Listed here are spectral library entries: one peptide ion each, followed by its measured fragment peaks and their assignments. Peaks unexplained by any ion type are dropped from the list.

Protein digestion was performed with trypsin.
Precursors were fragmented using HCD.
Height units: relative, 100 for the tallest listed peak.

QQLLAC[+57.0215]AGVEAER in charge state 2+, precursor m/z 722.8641
101.071; 3 a1
158.093; 3 y1-NH3
175.119; 42 y1
239.114; 26 b2-H2O
240.098; 30 b2-NH3
257.125; 21 b2
287.136; 3 y2-NH3
352.198; 20 b3-H2O
353.182; 50 b3-NH3
355.234; 13 internal QLL
370.209; 10 b3
375.199; 10 y3
465.283; 11 b4-H2O
466.266; 12 b4-NH3
504.241; 9 y4
537.305; 3 b5-NH3
660.331; 27 y6
713.859; 28 prec-H2O^2
731.369; 28 y7
891.397; 52 y8
962.437; 100 y9
1075.521; 45 y10
1188.606; 42 y11
Conf.: 0.99

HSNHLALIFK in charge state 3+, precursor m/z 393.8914
110.071; 100 Imm-H
120.081; 70 Imm-F
129.102; 24 y1-H2O
130.086; 10 y1-NH3
147.113; 13 y1
238.603; 6 b4^2
294.181; 10 y2
295.145; 10 b5^2
298.212; 4 internal LAL
321.129; 4 b3-H2O
330.663; 17 b6^2
339.141; 5 b3
387.207; 3 b7^2
407.265; 3 y3
448.204; 6 a4
476.201; 12 b4
591.384; 4 y5
660.317; 4 b6
773.404; 3 b7
Conf.: 0.99